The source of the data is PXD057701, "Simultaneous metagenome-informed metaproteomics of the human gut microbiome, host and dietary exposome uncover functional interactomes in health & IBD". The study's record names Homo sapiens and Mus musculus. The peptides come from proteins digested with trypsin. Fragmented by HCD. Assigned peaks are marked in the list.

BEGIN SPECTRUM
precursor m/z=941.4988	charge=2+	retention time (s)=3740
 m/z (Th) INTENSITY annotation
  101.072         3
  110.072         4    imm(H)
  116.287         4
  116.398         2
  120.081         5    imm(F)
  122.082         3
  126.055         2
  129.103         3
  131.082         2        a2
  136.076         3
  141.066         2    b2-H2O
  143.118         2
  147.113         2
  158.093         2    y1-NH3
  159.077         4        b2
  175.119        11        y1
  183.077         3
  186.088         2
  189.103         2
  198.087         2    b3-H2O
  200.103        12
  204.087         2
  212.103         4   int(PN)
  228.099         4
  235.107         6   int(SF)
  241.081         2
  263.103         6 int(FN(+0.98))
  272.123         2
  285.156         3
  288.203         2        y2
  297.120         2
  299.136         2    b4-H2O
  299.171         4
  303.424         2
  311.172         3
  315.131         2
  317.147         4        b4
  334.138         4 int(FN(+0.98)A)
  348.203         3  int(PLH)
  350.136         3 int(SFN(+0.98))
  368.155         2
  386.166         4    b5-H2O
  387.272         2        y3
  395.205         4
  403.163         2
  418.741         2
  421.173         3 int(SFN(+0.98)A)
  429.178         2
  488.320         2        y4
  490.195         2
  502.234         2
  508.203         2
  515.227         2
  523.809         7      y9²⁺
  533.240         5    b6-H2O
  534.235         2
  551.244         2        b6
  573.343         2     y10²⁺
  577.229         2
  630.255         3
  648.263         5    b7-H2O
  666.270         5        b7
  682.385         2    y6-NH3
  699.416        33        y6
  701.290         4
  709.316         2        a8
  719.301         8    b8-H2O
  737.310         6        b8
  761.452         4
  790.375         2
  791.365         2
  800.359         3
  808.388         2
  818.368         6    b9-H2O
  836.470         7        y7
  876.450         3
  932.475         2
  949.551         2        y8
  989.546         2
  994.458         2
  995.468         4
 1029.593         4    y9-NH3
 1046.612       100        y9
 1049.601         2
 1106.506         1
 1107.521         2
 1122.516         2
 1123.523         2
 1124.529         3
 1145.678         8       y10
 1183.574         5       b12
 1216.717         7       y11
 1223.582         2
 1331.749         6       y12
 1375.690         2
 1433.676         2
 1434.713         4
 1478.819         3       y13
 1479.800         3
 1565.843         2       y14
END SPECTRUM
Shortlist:
1. ASGTSFN(+0.98)AVPLHPNTVLR, 0.99
Calculated monoisotopic mass: 1880.9745 Da | Precursor error: +4.6 ppm | Bond coverage: 14 of 17 | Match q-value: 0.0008 | Species: Mus musculus | Measured neutral mass: 1880.983 Da